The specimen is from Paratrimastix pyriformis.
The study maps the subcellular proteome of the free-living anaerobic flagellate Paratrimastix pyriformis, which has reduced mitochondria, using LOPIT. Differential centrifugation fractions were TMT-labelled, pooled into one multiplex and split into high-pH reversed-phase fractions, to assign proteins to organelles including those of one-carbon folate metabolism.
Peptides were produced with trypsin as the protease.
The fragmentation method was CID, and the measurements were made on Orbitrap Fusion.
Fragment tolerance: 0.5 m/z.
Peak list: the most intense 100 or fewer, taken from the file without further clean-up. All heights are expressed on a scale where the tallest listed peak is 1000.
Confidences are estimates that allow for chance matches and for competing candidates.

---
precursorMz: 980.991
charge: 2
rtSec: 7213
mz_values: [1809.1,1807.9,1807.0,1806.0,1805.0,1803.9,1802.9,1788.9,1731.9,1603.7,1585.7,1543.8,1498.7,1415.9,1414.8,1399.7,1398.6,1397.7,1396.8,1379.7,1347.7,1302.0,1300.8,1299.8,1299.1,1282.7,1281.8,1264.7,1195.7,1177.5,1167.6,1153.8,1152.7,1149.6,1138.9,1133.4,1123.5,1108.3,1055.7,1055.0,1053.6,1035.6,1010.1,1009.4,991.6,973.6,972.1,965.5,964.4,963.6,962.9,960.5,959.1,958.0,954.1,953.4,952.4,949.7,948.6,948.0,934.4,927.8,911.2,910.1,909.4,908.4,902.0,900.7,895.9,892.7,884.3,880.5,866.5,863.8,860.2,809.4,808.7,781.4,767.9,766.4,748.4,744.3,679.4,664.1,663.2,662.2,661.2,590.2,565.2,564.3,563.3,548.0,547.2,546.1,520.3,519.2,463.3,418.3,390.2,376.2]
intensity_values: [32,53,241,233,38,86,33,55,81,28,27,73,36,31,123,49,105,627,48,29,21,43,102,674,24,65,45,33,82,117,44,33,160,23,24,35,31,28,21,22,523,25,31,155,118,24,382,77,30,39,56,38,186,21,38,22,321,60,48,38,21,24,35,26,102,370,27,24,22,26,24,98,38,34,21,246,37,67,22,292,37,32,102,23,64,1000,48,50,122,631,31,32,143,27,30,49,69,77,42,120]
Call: [+229.1629]-GMEDFVTWSDTSK[+229.1629]
Match confidence: very strong
Also possible: none found
Modifications: a TMT 6/10/11-plex tag on the N-terminus and a TMT 6/10/11-plex tag on K13
Chemical formula: C81[13C]8H135N17[15N]2O28S
Monoisotopic mass: 1959.9654 Da
Bond coverage: 11 of 12
Taxon: Paratrimastix pyriformis
Neutral mass: 1959.967 Da
Order not shown by the fragments: G1-M2
Ion assignments:
| m/z | ion |
|---|---|
| 376.2 | y1 |
| 390.2 | a2 |
| 418.3 | b2 |
| 463.3 | y2 |
| 519.2 | a3 |
| 547.2 | b3 |
| 548.0 | b3 isotope |
| 564.3 | y3 |
| 565.2 | y3 isotope |
| 662.2 | b4 |
| 663.2 | b4 isotope |
| 679.4 | y4 |
| 748.4 | y5-18 |
| 766.4 | y5 |
| 781.4 | a5 |
| 809.4 | b5 |
| 880.5 | a6 |
| 908.4 | b6 |
| 909.4 | b6 isotope |
| 934.4 | y6-18 |
| 952.4 | y6 |
| 953.4 | y6 isotope |
| 972.1 | p-18^2 |
| 991.6 | b7-18 |
| 1009.4 | b7 |
| 1035.6 | y7-18 |
| 1053.6 | y7 |
| 1152.7 | y8 |
| 1153.8 | y8 isotope |
| 1177.5 | b8-18 |
| 1195.7 | b8 |
| 1264.7 | b9-18 |
| 1281.8 | y9-18 |
| 1299.8 | y9 |
| 1300.8 | y9 isotope |
| 1379.7 | b10-18 |
| 1396.8 | y10-18 |
| 1397.7 | b10 |
| 1398.6 | b10 isotope |
| 1414.8 | y10 |
| 1415.9 | y10 isotope |
| 1498.7 | b11 |
| 1543.8 | y11 |
| 1585.7 | b12 |